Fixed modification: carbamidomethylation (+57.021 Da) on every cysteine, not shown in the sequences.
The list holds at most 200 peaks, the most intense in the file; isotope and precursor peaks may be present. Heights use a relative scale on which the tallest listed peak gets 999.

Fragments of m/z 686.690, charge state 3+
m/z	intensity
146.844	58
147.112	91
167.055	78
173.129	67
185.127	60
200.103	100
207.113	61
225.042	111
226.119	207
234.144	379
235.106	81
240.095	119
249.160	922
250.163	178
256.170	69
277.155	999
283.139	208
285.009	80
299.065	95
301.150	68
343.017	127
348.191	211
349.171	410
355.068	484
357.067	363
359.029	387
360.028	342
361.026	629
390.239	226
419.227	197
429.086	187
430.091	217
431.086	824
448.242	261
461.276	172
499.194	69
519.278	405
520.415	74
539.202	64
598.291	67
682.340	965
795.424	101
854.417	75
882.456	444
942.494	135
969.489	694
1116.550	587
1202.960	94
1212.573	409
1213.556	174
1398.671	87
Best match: IYLAAQGPQFSSIYAVDSK
ID confidence: 0.99
Other contenders: none
Modified residues: none
Theoretical neutral mass: 2057.0470 Da
Cleavages seen: 14 of 18
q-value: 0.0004
Assignments: b(2) = 277.155, y(6) = 682.340, a(2) = 249.160, y(9) = 969.489, y(10) = 1116.550, y(8) = 882.456, y(3) = 349.171, y(5) = 519.278, y(2) = 234.144, y(4) = 448.242, b(3) = 390.239, int. YLA = 348.191, int. QGP = 283.139, int. PQ = 226.119, int. YLAA = 419.227, a(2) 13C = 250.163, b(4) = 461.276, b(9) = 942.494, y(7) = 795.424, int. AQ = 200.103, y(1) = 147.112, y(13) = 1398.671, int. FS = 235.106, int. FS-CO = 207.113, int. LA = 185.127

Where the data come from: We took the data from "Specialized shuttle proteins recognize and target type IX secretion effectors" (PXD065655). In terms of species, the sample is from Flavobacterium johnsoniae. Sample details: strain: CJ1827 (streptomycin-resistant derivative of ATCC 17061); material: cell lysate; medium: Casitone Yeast Extract (CYE); extract: anti-GFP co-immunoprecipitation after DSSO cross-linking. Digestion: trypsin. The instrument was Q Exactive Plus. Note that fragments of known charge are reported as if singly charged.